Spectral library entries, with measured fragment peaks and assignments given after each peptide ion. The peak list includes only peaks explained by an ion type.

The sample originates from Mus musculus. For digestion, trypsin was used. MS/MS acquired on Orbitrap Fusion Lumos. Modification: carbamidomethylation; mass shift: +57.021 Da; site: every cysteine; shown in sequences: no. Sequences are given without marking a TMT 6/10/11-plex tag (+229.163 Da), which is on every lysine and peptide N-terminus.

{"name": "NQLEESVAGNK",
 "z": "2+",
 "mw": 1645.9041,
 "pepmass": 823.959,
 "mz": [230.169, 316.217, 344.212, 376.275, 444.275, 472.271, 490.317, 547.339, 557.358, 585.354, 618.376, 686.404, 714.398, 717.444, 804.477, 814.952, 815.444, 843.439, 912.462, 930.471, 933.520, 1011.532, 1029.536, 1062.558, 1100.577, 1175.643, 1271.637, 1303.698],
 "relInt": [100, 11, 36, 22, 12, 47, 9, 38, 7, 24, 41, 7, 31, 8, 23, 12, 24, 30, 10, 33, 19, 8, 14, 12, 15, 17, 7, 7],
 "ann": ["cleaved tag", "a1", "b1", "y1", "a2", "b2", "y2", "y3", "a3", "b3", "y4", "a4", "b4", "y5", "y6", "precursor-H2O++", "precursor-NH3++", "b5", "b6-H2O", "b6", "y7", "b7-H2O", "b7", "y8", "b8", "y9", "b10", "y10"]}
Match confidence: confident, 99%

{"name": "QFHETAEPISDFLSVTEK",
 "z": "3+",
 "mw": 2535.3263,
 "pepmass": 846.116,
 "mz": [110.071, 120.080, 183.149, 211.143, 227.102, 230.170, 298.139, 298.176, 321.681, 358.228, 376.275, 386.203, 413.202, 427.722, 472.245, 505.296, 505.318, 527.762, 606.365, 641.837, 642.355, 705.433, 771.398, 792.466, 816.401, 854.431, 872.445, 905.549, 925.473, 943.484, 1044.532, 1072.524, 1169.578, 1254.673, 1464.823, 1466.705, 1484.721],
 "relInt": [8, 10, 35, 12, 8, 30, 12, 6, 21, 19, 33, 29, 43, 34, 17, 26, 20, 9, 72, 14, 39, 25, 28, 60, 6, 8, 58, 17, 20, 26, 13, 100, 44, 14, 8, 10, 30],
 "ann": ["imm H", "imm F", "internal-PI-CO", "internal-PI", "internal-EP", "cleaved tag", "internal-AEP", "internal-PIS", "b3++", "b1", "y1", "b4++", "internal-PISD", "b5-H2O++", "b6++", "b2", "y2", "b7-H2O++", "y3", "b9++", "b3", "y4", "b4", "y5", "b12++", "b5-H2O", "b5", "y6", "b6-H2O", "b6", "a7", "b7", "b8", "y9", "y11", "b11-H2O", "b11"]}
Match confidence: confident, 99%

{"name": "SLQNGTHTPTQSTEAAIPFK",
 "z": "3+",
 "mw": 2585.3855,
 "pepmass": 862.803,
 "mz": [110.071, 171.112, 199.107, 230.170, 239.113, 309.155, 317.202, 327.166, 376.275, 402.291, 414.199, 430.285, 523.344, 558.345, 583.314, 620.396, 624.832, 672.387, 688.860, 729.408, 733.481, 741.382, 802.463, 804.516, 812.444, 830.456, 857.129, 875.554, 939.521, 949.505, 967.514, 1004.597, 1040.568, 1050.552, 1068.563, 1105.646, 1394.724, 1564.793, 1693.834, 1711.842, 1782.881],
 "relInt": [13, 2, 3, 29, 3, 4, 7, 6, 41, 3, 2, 8, 12, 8, 3, 100, 4, 5, 5, 10, 9, 5, 11, 6, 9, 24, 3, 4, 5, 3, 23, 2, 10, 2, 25, 3, 6, 3, 4, 7, 4],
 "ann": ["imm H", "internal-TP-CO", "internal-TP", "cleaved tag", "internal-TH", "internal-PTQ-H2O", "b1", "internal-PTQ", "y1", "a2", "internal-PTQS", "b2", "y2", "b3", "b9++", "y3", "b10-H2O++", "b4", "b11-H2O++", "b5", "y4", "b12++", "a6", "y5", "b6-H2O", "b6", "precursor-NH3+++", "y6", "a7", "b7-H2O", "b7", "y7", "a8", "b8-H2O", "b8", "y8", "b11", "b13-H2O", "b14-H2O", "b14", "b15"]}
Match confidence: confident, 99%

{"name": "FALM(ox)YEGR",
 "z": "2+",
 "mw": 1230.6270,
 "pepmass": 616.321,
 "mz": [120.081, 136.075, 158.092, 175.118, 215.113, 230.170, 232.140, 344.157, 349.243, 361.181, 377.238, 420.281, 448.275, 533.364, 561.359, 584.321, 607.283, 644.397, 708.396, 720.367, 791.404, 807.460, 936.502],
 "relInt": [2, 6, 7, 9, 4, 33, 20, 2, 15, 3, 12, 3, 9, 5, 10, 100, 6, 12, 4, 3, 10, 7, 7],
 "ann": ["imm F", "imm Y", "y1-NH3", "y1", "y2-NH3", "cleaved tag", "y2", "y3-NH3", "a1", "y3", "b1", "a2", "b2", "a3", "b3", "precursor-CH4SO++", "y5-CH4SO", "b4-CH4SO", "b4", "y6-CH4SO", "y7-CH4SO", "b5-CH4SO", "b6-CH4SO"]}
Match confidence: confident, 99%

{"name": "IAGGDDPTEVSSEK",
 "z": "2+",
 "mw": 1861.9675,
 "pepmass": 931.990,
 "mz": [230.170, 310.139, 315.259, 328.150, 343.254, 376.275, 386.296, 414.291, 471.313, 505.318, 528.334, 592.350, 643.360, 679.382, 758.387, 778.448, 907.490, 1085.530, 1087.582, 1105.592, 1184.598, 1220.615, 1449.686, 1520.717],
 "relInt": [100, 2, 20, 4, 32, 21, 3, 14, 7, 8, 4, 13, 18, 21, 49, 6, 3, 7, 2, 23, 3, 4, 2, 2],
 "ann": ["cleaved tag", "internal-PTE-H2O", "a1", "internal-PTE", "b1", "y1", "a2", "b2", "b3", "y2", "b4", "y3", "b5", "y4", "b6", "y5", "y6", "b9", "y8-H2O", "y8", "b10", "y9", "y12", "y13"]}
Match confidence: confident, 99%